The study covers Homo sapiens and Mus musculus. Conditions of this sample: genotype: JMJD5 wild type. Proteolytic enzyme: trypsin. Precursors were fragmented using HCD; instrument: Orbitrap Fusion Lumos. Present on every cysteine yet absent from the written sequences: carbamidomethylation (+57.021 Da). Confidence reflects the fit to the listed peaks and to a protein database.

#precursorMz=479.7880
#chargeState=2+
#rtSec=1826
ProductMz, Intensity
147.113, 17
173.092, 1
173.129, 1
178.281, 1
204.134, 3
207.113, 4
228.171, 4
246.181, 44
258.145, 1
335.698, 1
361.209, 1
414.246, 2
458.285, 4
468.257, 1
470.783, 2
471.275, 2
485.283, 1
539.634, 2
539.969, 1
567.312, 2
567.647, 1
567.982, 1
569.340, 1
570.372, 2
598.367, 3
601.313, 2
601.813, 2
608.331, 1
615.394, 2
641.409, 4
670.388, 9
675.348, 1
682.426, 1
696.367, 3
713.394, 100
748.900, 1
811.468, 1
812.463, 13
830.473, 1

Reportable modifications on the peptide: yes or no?
No, none to report.

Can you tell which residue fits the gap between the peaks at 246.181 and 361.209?
The gap amounts to 115.028; the matching residue is aspartate (D) at residue mass 115.027.

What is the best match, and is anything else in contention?
KERIADVK
Match probability: 0.98

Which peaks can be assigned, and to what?
147.113: y1
228.171: y2-H2O
246.181: y2
258.145: b2
361.209: y3
414.246: b3
470.783: prec-H2O(2+)
471.275: prec-NH3(2+)
570.372: a5
598.367: b5
696.367: b6-NH3
713.394: b6
812.463: b7
830.473: y7

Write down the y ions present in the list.
y1, y2, y3 and y7.

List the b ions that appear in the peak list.
b2, b3, b5, b6 and b7.